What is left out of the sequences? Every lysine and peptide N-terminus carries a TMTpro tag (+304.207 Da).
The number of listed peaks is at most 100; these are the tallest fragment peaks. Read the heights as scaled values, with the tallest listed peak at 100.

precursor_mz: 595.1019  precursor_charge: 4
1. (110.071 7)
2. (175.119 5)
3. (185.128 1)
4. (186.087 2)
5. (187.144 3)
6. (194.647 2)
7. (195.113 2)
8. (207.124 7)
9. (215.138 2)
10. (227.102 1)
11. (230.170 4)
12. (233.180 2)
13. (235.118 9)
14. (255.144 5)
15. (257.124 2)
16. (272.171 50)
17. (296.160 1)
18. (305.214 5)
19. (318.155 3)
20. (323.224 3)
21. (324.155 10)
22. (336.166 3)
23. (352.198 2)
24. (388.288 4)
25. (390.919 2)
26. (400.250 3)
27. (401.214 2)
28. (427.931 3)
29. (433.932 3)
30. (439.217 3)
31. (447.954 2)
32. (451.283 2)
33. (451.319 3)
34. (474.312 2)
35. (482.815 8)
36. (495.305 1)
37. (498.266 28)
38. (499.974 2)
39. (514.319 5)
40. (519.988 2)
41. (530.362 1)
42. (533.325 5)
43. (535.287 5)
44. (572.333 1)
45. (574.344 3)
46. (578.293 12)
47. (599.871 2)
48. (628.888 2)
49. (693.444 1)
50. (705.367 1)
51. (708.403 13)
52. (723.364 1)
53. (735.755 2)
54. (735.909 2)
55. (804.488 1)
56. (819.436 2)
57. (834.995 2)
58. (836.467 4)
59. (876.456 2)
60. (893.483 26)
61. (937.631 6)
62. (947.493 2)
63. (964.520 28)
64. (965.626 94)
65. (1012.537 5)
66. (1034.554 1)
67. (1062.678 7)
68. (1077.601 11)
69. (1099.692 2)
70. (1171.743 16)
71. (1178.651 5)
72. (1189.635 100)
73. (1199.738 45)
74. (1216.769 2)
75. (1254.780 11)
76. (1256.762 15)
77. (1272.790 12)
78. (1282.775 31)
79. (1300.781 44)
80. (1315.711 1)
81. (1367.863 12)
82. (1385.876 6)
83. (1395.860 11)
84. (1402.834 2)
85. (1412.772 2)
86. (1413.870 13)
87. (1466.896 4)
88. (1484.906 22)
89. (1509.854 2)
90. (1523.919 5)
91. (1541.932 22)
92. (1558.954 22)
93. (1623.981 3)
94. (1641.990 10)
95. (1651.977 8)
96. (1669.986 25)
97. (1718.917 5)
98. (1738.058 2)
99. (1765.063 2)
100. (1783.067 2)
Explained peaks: [(175.119, "y1"), (272.171, "y2"), (401.214, "y3"), (498.266, "y4"), (708.403, "y6"), (836.467, "y7"), (893.483, "y8"), (964.520, "y9"), (1077.601, "y10"), (1178.651, "y11"), (1315.711, "y12"), (1412.772, "y13"), (533.325, "b2"), (965.626, "b3"), (1062.678, "b4"), (1199.738, "b5"), (1300.781, "b6"), (1413.870, "b7"), (1484.906, "b8"), (1541.932, "b9"), (1669.986, "b10"), (1783.067, "b11"), (255.144, "y2-NH3"), (578.293, "y5-NH3"), (819.436, "y7-NH3"), (876.456, "y8-NH3"), (947.493, "y9-NH3"), (474.312, "b3-H2O++"), (1282.775, "b6-H2O"), (1395.860, "b7-H2O"), (1466.896, "b8-H2O"), (1523.919, "b9-H2O"), (1651.977, "b10-H2O"), (1765.063, "b11-H2O"), (937.631, "a3"), (1171.743, "a5"), (1272.790, "a6"), (1385.876, "a7"), (1641.990, "a10"), (185.128, "int(LA)"), (186.087, "int(GQ)"), (187.144, "int(TL-CO)"), (195.113, "int(PP)"), (207.124, "int(PH-CO)"), (215.138, "int(TL)"), (227.102, "int(PE)"), (235.118, "int(PH)"), (257.124, "int(AGQ)"), (318.155, "int(PHT-H2O)"), (324.155, "int(PPE)"), (336.166, "int(PHT)"), (352.198, "int(HTL)"), (530.362, "int(KP)"), (110.071, "Imm-H"), (305.214, "whole tag")]
Best candidate: EVKPHTLAGQLPPEPR
Confidence in the match: almost certain, 99%
Competing matches: n/a
Mods: only the fixed ones
Molecular formula: C95[13C]14H179N25[15N]4O29
Mass error: +0.4 ppm
Share of listed intensity explained: 71%
Cleavages seen: 14 of 15
Residues the ladder does not order: E1-V2

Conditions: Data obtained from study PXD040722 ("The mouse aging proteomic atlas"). The biological material was derived from Mus musculus. Sample details: strain: C57BL/6J; genotype: wild type; mixed in run: ages 6, 15, 24 and 30 months. The digesting enzyme was trypsin. The instrument in this experiment was Orbitrap Fusion Lumos.